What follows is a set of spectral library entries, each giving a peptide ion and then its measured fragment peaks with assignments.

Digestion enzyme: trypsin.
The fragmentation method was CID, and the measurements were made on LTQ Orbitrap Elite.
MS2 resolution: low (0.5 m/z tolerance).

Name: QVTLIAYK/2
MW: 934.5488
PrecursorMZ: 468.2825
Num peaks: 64
136.1 26 imm(Y)
143.2 59
147.1 50 y1
171.1 46
182.1 274
183.2 67
200.2 81 a2
210.1 125 b2-H2O
211.1 32
228.2 120 b2
262.2 45
267.2 24
271.2 40
292.1 37 y2-H2O
299.2 80
310.2 208 y2
311.2 32
312.2 80 b3-NH3
354.7 103 y6 2+
361.2 68
379.3 26
380.4 59
381.2 999 y3
382.2 72 y3 iso1
384.1 61
385.4 20
396.3 43
397.2 87
406.3 39
407.2 114
412.2 133
413.2 23
423.5 50
424.5 163
425.3 379 b4-NH3
426.3 39 b4-NH3 iso1
432.2 52
437.3 30
489.5 22
494.2 494 y4
495.3 66 y4 iso1
509.3 36
510.3 82
520.2 22
524.3 206
525.3 42
537.3 273 b5-H2O
538.3 387 b5-NH3
539.4 42 b5-NH3 iso1
575.4 52
590.4 36 y5-NH3
607.3 132 y5
608.4 387 b6-H2O
609.4 102
637.4 190
638.4 48
708.4 733 y6
709.4 96 y6 iso1
753.4 32
765.4 246
766.4 64
771.2 113
772.3 68
918.4 22
Chance of being right: 0.99

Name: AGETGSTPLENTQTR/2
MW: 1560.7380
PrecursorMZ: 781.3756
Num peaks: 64
359.4 31 b4
404.3 28 y3
416.3 33 b5
439.2 23
440.3 22
457.3 58
458.3 23
467.2 24
485.2 26 b6-H2O
494.3 25
505.4 54 y4
506.4 24 y4 iso1
521.5 32
523.3 22
550.3 45
551.3 31
556.4 29
568.3 209
569.3 31
586.3 188 b7-H2O
587.4 43 b7-H2O iso1
602.7 23
604.4 63 b7
605.3 24 b7 iso1
619.4 117 y5
620.4 25 y5 iso1
631.3 29
635.2 58
643.9 26
652.8 117 y12 2+
653.4 55
673.8 23
689.2 265
699.6 28
708.9 44
717.6 30
741.1 29
745.8 46
748.4 109 y6
754.7 50
756.2 50
796.6 25
849.0 25
861.6 36
884.7 33
907.6 30
941.6 56 y8-NH3
942.5 28 y8-NH3 iso1
943.5 26 b10
958.6 999 y8
959.5 364 y8 iso1
960.6 45
1033.3 28
1039.5 26 b11-H2O
1057.5 22 b11
1059.7 150 y9
1060.8 36 y9 iso1
1069.7 89
1070.7 28
1110.6 63
1111.7 35
1146.7 36
1203.7 70 y11
1204.7 45 y11 iso1
Chance of being right: 0.99

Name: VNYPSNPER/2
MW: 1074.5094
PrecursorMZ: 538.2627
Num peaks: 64
169.0 16
175.1 14
186.1 15
197.1 24 b2-NH3
199.2 20
214.1 203 b2
250.1 13
300.2 13
332.2 81
338.2 14
349.1 29 a3
350.3 42 y6 2+
359.2 25 b3-H2O
360.4 38
374.3 13
375.3 13
377.1 250 b3
401.2 103 y3
425.2 13
429.1 43
431.8 282 y7 2+
433.0 14
457.1 16
473.9 22
476.8 15
481.2 14
482.2 16
488.9 14
492.2 16
504.6 13
505.4 20
506.4 34
507.6 26
510.2 43
512.1 36
544.4 19
599.4 17
602.3 94 y5
604.2 19
640.7 24
658.5 21
661.4 15
664.7 17
675.3 39 b6
681.5 14
696.4 22
697.6 25
699.4 999 y6
700.2 13 y6 iso1
713.7 15
714.5 67
736.6 14
808.5 29
828.3 32
829.5 30
847.4 16
862.5 235 y7
863.2 20
876.3 38
877.5 21
899.5 19
927.5 22
928.6 19
976.6 14
Chance of being right: 0.99